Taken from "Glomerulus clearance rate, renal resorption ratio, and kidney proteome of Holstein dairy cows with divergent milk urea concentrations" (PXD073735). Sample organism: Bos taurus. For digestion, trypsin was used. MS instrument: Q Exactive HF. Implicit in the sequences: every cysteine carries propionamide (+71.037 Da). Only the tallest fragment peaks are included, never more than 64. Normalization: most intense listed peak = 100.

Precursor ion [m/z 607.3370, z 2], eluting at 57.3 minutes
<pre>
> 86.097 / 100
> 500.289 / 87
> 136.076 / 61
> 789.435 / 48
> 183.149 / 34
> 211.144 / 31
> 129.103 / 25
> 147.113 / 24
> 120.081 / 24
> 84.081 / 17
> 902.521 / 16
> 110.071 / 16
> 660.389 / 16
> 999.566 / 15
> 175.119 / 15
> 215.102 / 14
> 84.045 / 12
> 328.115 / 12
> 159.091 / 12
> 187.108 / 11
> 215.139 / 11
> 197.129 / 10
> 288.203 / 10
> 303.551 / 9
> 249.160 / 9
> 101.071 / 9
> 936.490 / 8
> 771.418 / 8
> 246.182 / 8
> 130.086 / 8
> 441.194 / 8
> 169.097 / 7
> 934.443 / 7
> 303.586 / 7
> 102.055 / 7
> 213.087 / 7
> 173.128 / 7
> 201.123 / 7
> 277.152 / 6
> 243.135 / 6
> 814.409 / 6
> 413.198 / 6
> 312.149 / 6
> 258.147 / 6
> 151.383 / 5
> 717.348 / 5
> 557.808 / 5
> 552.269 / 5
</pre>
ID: VDPLETELAVK
Est. probability: 0.99
Monoisotopic mass: 1212.6602 Da
Mass error: -0.6 ppm
Backbone bonds with an ion: 7 of 10
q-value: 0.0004
Protein's organism: Bos taurus
Precursor neutral mass: 1212.659 Da
Residues whose order the peaks leave open: T6-A9
Ion assignments:
E-H2O immonium 84.05
K-NH3 immonium 84.08
L/I immonium 86.10
E immonium 102.06
y1-H2O 129.10
y1-NH3 130.09
y1 147.11
internal PL-CO 183.15
a2 187.11
internal PL 211.14
internal DP 213.09
b2 215.10
internal LE-CO 215.14
internal LE 243.14
y2 246.18
y9++ 500.29
y10++ 557.81
y6 660.39
y7-H2O 771.42
y7 789.44
y8 902.52
y9 999.57